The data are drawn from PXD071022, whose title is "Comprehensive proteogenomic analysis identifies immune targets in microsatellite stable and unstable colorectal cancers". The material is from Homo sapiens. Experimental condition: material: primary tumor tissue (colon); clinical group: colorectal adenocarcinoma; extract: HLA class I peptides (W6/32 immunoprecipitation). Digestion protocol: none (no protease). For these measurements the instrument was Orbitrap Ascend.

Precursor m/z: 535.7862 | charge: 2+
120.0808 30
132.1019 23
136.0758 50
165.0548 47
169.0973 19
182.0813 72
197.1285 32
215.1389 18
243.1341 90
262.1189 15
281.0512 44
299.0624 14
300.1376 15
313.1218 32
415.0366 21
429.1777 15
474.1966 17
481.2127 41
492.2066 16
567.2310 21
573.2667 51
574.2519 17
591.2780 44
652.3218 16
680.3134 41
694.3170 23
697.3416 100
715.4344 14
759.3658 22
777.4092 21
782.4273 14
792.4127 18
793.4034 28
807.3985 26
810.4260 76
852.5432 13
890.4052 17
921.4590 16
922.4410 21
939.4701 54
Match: QHFNGLLEI 90%
Mods: none
Error: +2.1 ppm
Explained intensity: 43%
Bond coverage: 3 of 8
From protein: Transportin-3 (TNPO3, Q9Y5L0)
Residues: 536-544
Species: Homo sapiens
Observed mass: 1069.558 Da
Stretches of unproven order: Q1-L6
Peak labels: 120.0808 [F immonium] | 132.1019 [y1] | 243.1341 [y2-H2O] | 262.1189 [int. FN] | 567.2310 [b5-NH3] | 680.3134 [b6-NH3] | 697.3416 [b6] | 782.4273 [a7] | 792.4127 [b7-H2O] | 793.4034 [b7-NH3] | 810.4260 [b7] | 921.4590 [b8-H2O] | 922.4410 [b8-NH3] | 939.4701 [b8]
Probably mixed in: ETFNVPAMY, charge 2, m/z 536.25; its peaks: 182.0813 [y1] | 313.1218 [y2] | 481.2127 [y4] | 492.2066 [b4] | 591.2780 [b5] | 759.3658 [b7] | 890.4052 [b8]